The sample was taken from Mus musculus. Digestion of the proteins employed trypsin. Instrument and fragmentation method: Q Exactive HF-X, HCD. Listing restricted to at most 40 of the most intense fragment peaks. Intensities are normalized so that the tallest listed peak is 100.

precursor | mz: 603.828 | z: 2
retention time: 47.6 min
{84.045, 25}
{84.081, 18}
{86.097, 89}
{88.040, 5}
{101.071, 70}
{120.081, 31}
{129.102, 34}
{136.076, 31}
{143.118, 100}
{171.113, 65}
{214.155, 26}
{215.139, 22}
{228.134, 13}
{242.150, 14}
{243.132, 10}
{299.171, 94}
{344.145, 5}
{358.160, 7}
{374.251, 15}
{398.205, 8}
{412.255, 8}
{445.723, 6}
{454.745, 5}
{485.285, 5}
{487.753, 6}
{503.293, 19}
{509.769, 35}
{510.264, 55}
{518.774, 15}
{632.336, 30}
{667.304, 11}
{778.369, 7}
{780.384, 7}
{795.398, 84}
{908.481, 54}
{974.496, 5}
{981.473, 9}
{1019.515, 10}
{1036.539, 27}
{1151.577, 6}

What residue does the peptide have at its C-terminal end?
Lysine [K].

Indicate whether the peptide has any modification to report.
No, none to report.

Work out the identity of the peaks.
84.045 is Imm-E-H2O | 84.081 is Imm-K-NH3 | 86.097 is Imm-L/I | 101.071 is Imm-Q | 129.102 is y1-H2O | 136.076 is Imm-Y | 143.118 is a2 | 171.113 is b2 | 214.155 is int QI-CO | 228.134 is int VQ | 242.150 is int QI | 299.171 is b3 | 374.251 is y3 | 398.205 is y6 2+ | 412.255 is b4 | 454.745 is y7 2+ | 485.285 is y4-H2O | 503.293 is y4 | 509.769 is y8-H2O 2+ | 510.264 is y8-NH3 2+ | 518.774 is y8 2+ | 632.336 is y5 | 778.369 is y6-NH3 | 795.398 is y6 | 908.481 is y7 | 1019.515 is y8-NH3 | 1036.539 is y8

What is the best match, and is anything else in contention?
AVQIYEEARK (prob. 99%)

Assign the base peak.
The signal at m/z 143.118 corresponds to a2, namely the first 2 residues (AV), charge 1+, minus CO.

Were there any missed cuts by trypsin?
The chain stayed uncut after R9, which makes 1.

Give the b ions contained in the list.
b2, b3 and b4.